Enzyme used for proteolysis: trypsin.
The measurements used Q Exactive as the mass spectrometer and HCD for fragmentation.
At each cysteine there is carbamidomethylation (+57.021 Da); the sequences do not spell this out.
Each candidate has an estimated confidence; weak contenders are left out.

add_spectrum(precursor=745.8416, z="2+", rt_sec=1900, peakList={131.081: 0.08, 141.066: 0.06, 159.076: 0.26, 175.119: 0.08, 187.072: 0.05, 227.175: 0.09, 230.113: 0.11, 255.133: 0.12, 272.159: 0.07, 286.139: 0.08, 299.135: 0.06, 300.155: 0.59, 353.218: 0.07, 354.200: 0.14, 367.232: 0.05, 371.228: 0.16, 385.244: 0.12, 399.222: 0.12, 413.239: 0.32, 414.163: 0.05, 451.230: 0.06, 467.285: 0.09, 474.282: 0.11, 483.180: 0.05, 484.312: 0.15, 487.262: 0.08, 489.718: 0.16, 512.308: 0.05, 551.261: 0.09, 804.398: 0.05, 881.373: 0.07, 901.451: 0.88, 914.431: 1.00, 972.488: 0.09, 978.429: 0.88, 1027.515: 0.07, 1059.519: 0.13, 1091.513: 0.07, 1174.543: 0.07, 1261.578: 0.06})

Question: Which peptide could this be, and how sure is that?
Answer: SAASDSAPGASDWIR, 0.90

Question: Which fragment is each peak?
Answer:
| m/z | ion |
|---|---|
| 131.081 | a2 |
| 141.066 | b2-H2O |
| 159.076 | b2 |
| 175.119 | y1 |
| 230.113 | b3 |
| 299.135 | b4-H2O |
| 414.163 | b5-H2O |
| 451.230 | y8++ |
| 474.282 | y3 |
| 804.398 | y7 |
| 901.451 | y8 |
| 972.488 | y9 |
| 1059.519 | y10 |
| 1174.543 | y11 |
| 1261.578 | y12 |

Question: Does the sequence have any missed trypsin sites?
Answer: None were missed.

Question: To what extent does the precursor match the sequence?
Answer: Error in ppm: -7.4 (calculated m/z 745.8471).

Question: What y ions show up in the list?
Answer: y1, y3, y7, y8, y9, y10, y11 and y12.